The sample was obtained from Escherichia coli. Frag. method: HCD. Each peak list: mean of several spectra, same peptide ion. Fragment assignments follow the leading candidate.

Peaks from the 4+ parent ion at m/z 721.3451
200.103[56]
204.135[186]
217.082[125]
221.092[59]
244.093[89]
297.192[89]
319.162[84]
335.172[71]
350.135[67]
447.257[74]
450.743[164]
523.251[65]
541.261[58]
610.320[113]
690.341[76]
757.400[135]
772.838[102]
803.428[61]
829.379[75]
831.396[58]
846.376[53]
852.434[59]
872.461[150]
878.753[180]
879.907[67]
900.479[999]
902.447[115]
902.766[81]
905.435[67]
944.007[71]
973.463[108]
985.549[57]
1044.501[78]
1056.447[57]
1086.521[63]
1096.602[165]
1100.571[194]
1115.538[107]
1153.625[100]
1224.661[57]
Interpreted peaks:
mz,ion
204.135,y2 +GK
319.162,y3 +D
447.257,y4 +K
610.320,y5 +Y
973.463,y8 +SEF
1044.501,y9 +A
1115.538,y10 +A
200.103,b3 +AAG
905.435,b9
350.135,int(GYE)
Rank 1: AAGYELGKDITLA(+42.05)M(+15.99)DC(+57.02)AASEFYKDGK [fairly confident]
PTMs: trimethylation on A13, oxidation on M14 and carbamidomethylation on C16
Calculated monoisotopic mass: 2881.3514 Da
Cleavages seen: 9 of 25
Protein's organism: Escherichia coli
Stretches of unproven order: A1-G3, Y4-D9, I10-C16, S19-F21, G25-K26